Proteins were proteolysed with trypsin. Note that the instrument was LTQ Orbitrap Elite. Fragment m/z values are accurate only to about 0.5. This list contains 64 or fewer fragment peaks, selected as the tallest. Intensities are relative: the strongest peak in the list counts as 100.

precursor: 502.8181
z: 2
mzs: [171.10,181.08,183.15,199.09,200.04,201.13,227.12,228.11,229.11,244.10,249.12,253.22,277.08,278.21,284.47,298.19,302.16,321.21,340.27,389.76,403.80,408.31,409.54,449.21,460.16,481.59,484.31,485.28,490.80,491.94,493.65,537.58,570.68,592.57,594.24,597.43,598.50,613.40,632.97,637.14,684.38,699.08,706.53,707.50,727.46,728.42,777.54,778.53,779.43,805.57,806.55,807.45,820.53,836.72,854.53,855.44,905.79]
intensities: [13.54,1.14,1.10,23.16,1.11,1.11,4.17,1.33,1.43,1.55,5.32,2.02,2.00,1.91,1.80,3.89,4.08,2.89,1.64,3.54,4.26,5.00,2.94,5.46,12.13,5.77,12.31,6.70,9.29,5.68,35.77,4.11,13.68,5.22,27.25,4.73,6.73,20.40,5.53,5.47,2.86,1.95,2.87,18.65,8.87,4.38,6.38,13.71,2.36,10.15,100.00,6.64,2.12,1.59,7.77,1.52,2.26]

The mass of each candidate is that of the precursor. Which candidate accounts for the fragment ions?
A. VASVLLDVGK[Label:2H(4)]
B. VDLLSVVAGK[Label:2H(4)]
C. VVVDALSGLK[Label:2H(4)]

It's C: VVVDALSGLK[Label:2H(4)].

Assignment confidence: confident
Fragment matches:
ion	m/z
a2	171.10
b2	199.09
b3	298.19
y3	321.21
y8++	403.80
y4	408.31
b5	484.31
p-H2O++	493.65
y6	592.57
b6	597.43
b7	684.38
y7	707.50
y8	806.55
y8 13C	807.45
b9	854.53
b9 13C	855.44